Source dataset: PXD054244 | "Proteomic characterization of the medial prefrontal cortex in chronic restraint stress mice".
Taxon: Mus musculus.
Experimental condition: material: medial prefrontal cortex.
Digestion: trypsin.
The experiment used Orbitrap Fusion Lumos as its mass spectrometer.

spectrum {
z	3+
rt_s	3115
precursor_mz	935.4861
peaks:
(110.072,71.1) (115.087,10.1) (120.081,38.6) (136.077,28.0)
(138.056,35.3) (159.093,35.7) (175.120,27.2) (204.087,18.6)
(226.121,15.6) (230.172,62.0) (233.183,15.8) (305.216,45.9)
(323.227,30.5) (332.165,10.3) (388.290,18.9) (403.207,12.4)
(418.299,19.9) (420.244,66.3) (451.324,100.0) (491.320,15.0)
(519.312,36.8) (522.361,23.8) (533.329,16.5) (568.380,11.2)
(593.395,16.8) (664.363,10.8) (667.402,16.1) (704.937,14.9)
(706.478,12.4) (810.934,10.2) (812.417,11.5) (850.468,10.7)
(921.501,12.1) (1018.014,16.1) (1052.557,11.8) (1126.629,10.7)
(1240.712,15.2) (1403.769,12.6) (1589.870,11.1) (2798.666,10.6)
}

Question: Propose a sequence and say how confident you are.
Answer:
1) (tmtpro)-DVPFSAMYWYNYENLK(tmtpro)R (confident)

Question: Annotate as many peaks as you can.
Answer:
- 175.120: y1
- 1240.712: y7
- 1403.769: y8
- 420.244: b1
- 519.312: b2
- 850.468: b5
- 921.501: b6
- 1052.557: b7
- 491.320: a2
- 332.165: internal PFS
- 120.081: F immonium
- 136.077: Y immonium
- 159.093: W immonium
- 305.216: whole tag

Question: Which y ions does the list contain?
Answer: y1, y7 and y8.

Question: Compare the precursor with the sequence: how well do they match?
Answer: theoretical_mz=935.4836; error=+2.7 ppm.

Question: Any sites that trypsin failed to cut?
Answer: Total missed: 1 (after K16).

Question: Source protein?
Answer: Mitochondrial glutathione transporter SLC25A40 (Slc25a40, Q8BGP6), residues 207 to 223.